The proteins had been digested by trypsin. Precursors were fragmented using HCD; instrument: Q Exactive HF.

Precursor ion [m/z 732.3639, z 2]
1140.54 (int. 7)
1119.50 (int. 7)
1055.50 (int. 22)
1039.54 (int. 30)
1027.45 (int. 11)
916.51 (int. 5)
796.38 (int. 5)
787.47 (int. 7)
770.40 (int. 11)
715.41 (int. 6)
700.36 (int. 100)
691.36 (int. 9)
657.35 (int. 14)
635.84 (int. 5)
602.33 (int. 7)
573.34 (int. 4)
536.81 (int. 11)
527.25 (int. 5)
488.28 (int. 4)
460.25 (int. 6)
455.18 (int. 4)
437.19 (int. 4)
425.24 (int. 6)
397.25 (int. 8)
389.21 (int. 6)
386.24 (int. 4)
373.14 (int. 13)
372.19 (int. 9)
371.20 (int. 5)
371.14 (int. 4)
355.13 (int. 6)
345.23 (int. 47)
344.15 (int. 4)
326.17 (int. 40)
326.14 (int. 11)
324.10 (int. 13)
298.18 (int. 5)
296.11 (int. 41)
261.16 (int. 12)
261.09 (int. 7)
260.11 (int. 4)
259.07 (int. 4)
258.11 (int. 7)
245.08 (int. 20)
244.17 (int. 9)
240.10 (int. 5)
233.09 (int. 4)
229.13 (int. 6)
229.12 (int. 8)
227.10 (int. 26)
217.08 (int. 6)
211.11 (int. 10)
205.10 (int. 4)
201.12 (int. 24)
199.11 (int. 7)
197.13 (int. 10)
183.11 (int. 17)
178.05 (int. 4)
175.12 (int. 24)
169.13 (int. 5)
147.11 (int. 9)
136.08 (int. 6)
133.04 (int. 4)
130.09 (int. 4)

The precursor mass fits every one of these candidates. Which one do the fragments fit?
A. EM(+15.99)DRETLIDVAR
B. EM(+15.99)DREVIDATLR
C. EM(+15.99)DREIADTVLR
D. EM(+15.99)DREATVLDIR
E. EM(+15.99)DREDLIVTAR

A
Ion types: b and y; matched: 8 for A, 4 for B, 4 for C, 4 for D and 4 for E.

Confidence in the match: 99%
Fragment matches: 175.12 is y1 | 229.13 is y2-NH3 | 259.07 is b2-H2O | 345.23 is y3 | 460.25 is y4 | 536.81 is y9²⁺ | 573.34 is y5 | 700.36 is precursor-CH4SO²⁺ | 787.47 is y7 | 916.51 is y8 | 1055.50 is b9-CH4SO | 1119.50 is b9
Likely interfering peptide: EVDEQM(+15.99)LNVQNK (2+), giving 147.11 is y1 | 229.12 is b2 | 261.16 is y2 | 344.15 is b3 | 389.21 is y3 | 488.28 is y4 | 602.33 is y5 | 715.41 is y6